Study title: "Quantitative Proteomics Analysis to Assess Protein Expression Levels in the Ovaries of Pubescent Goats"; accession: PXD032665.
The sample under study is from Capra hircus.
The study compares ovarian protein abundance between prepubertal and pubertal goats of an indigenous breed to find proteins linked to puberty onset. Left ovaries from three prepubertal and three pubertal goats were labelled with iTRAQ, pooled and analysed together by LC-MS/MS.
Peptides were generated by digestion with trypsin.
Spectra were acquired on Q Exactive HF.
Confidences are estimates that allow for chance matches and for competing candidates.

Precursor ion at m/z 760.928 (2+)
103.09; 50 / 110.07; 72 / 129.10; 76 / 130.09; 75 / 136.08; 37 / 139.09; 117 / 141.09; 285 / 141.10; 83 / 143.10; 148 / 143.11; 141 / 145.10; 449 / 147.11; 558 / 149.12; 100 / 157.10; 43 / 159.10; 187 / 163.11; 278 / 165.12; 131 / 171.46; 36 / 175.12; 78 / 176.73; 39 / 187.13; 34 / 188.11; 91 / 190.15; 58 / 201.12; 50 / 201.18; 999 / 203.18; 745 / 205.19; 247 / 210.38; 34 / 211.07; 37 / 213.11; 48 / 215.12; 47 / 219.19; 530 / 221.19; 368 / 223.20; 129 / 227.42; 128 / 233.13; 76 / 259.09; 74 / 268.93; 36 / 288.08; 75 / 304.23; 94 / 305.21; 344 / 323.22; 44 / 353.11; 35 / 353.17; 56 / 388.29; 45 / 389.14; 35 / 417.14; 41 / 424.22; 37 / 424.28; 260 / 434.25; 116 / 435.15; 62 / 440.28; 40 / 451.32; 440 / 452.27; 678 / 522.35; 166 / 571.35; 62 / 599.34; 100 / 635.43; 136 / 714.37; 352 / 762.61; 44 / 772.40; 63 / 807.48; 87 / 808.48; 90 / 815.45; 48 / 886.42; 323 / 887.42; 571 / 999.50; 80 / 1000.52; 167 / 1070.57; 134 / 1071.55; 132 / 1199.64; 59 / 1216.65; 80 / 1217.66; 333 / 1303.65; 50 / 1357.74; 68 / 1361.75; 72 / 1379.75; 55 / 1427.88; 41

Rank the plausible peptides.
(itraq8)-FFDGDLAK(itraq8)
Confidence: very strong
Lower-ranked matches: nothing close

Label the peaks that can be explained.
451.32 = y1, 522.35 = y2, 635.43 = y3, 807.48 = y5, 452.27 = b1, 599.34 = b2, 714.37 = b3, 886.42 = b5, 999.50 = b6, 424.28 = a1, 571.35 = a2, 288.08 = int(DGD), 435.15 = int(FDGD), 305.21 = cleaved tag, 808.48 = y5 iso1

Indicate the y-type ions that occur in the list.
y1, y2, y3 and y5.